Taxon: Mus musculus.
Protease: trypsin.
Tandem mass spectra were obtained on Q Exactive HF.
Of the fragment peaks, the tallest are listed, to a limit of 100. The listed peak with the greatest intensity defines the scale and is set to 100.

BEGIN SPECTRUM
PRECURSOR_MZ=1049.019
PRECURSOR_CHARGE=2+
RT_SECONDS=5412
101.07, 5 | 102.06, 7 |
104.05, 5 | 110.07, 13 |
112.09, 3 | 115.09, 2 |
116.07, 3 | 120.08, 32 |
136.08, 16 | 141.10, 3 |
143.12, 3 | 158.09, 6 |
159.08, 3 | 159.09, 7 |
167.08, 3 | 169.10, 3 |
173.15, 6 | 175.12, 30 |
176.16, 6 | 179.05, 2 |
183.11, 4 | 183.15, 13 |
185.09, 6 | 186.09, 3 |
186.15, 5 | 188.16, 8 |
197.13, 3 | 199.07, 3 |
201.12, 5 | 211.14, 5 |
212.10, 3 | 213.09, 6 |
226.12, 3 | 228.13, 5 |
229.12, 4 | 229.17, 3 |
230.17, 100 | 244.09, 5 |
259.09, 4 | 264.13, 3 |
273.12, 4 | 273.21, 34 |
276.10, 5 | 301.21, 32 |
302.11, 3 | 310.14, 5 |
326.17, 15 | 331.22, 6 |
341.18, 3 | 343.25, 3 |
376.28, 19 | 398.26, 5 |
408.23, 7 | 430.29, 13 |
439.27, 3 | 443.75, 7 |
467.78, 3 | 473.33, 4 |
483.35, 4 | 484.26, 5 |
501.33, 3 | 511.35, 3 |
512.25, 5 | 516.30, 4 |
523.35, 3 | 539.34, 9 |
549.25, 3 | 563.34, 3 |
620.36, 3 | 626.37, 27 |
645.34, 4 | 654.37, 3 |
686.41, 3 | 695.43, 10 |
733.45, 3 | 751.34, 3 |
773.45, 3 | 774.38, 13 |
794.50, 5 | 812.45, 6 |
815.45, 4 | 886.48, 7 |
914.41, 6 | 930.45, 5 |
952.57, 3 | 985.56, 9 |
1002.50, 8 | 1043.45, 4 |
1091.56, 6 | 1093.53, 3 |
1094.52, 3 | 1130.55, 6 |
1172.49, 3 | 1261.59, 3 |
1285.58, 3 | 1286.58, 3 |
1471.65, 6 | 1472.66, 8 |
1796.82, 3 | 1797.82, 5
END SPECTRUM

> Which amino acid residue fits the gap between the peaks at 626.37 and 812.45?
The difference is 186.08, which corresponds to tryptophan (W), residue mass 186.08.

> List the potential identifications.
(tmt)-APIDWIEEYTTGMADR, near certain

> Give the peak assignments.
102.06 = imm. E, 104.05 = imm. M, 112.09 = imm. R-17, 136.08 = imm. Y, 158.09 = y1-17, 159.09 = imm. W, 175.12 = y1, 230.17 = tag ion, 273.12 = y2-17, 273.21 = a1, 301.21 = b1, 326.17 = internal PID, 398.26 = b2, 483.35 = a3, 511.35 = b3, 512.25 = internal PIDW, 549.25 = y5, 626.37 = b4, 751.34 = y7, 812.45 = b5, 914.41 = y8, 1043.45 = y9, 1172.49 = y10, 1285.58 = y11, 1286.58 = y11 13C, 1471.65 = y12, 1472.66 = y12 13C, 1796.82 = y15, 1797.82 = y15 13C

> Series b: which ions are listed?
b1, b2, b3, b4 and b5.